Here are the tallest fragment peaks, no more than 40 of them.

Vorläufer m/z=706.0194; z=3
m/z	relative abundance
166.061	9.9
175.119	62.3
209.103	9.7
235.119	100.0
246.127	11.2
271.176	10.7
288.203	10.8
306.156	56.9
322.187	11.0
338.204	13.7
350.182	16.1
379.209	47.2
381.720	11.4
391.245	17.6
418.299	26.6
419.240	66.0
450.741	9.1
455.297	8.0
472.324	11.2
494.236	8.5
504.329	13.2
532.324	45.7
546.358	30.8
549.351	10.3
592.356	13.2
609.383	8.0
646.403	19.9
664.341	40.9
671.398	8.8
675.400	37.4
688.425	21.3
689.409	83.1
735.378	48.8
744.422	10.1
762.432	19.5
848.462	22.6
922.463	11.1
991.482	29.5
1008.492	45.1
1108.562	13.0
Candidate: (tmtpro)-LQESC(cam)SVC(cam)LAGLDGFR, very high, 99%
Modified residues: a TMTpro tag on the N-terminus, carbamidomethylation on C5 and carbamidomethylation on C8
Chemical formula: C83[13C]7H147N23[15N]2O29S2
Calculated mass: 2115.0414 Da
Precursor error: -2.4 ppm
Explained intensity: 44%
Cleavages seen: 13 of 15
Species: Homo sapiens
Order not shown by the fragments: S6-V7, G11-L12
Peak assignments: 175.12 y1+, 322.19 y2+, 379.21 y3+, 494.24 y4+, 664.34 y6+, 735.38 y7+, 848.46 y8+, 1008.49 y9+, 418.30 b1+, 546.36 b2+, 675.40 b3+, 762.43 b4+, 922.46 b5+, 1108.56 b7+, 744.42 b4-H2O+, 991.48 b6-H2O+

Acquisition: Sample origin: Homo sapiens. The study tests whether the multi-kinase inhibitor Regorafenib acts through DHODH inhibition in neuroblastoma. Proteomes of SK-N-BE(2)C cells treated with Regorafenib or DMSO were compared with DHODH shRNA knockdown and LacZ control cells, three biological replicates each. All samples were multiplexed in one TMTpro 18-plex set and fractionated. Conditions of this sample: strain: SK-N-BE(2)C; material: cells; medium: DMEM with 10% fetal bovine serum; mixed conditions: Regorafenib vs DMSO vehicle, DHODH shRNA knockdown vs LacZ control; fraction: fraction 7. The digest was prepared with trypsin. Acquisition: HCD on Orbitrap Fusion Lumos.